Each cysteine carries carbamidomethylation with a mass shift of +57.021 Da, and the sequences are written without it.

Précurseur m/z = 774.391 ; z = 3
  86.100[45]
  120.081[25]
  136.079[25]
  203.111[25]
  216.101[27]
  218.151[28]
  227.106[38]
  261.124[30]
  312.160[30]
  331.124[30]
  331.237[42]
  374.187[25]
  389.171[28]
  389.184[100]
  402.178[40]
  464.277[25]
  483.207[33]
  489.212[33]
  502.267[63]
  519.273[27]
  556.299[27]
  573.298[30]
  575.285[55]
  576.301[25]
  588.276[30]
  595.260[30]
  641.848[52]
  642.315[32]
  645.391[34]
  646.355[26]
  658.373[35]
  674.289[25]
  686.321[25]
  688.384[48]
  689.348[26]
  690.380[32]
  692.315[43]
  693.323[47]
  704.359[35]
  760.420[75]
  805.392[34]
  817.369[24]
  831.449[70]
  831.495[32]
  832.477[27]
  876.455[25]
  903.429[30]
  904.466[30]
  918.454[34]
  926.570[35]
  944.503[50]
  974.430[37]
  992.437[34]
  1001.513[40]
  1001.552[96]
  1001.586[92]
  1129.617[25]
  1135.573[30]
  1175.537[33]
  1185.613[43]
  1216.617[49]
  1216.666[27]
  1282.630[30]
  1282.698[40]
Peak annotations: [(218.151, "y2"), (331.237, "y3"), (645.391, "y6"), (760.420, "y7"), (831.449, "y8"), (1001.552, "y10"), (1129.617, "y11"), (1216.666, "y12"), (704.359, "b6"), (992.437, "b9"), (556.299, "y11-18(2+)"), (974.430, "b9-18"), (1175.537, "b11-17"), (331.124, "DNT internal"), (389.184, "PYQ internal"), (402.178, "IACG internal"), (502.267, "PYQI internal"), (573.298, "PYQIA internal")]
Interpretation: TTPYQIACGISQGLADNTVIAK, high
Mods: only the fixed ones | Monoisotopic mass: 2320.1733 Da | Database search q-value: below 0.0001

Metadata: This one is from Homo sapiens. Sample conditions: strain: 201B7 induced pluripotent stem cell line (passage 32); material: cell lysate tryptic digest. Enzyme used for proteolysis: trypsin. The experiment used TripleTOF 5600 as its mass spectrometer.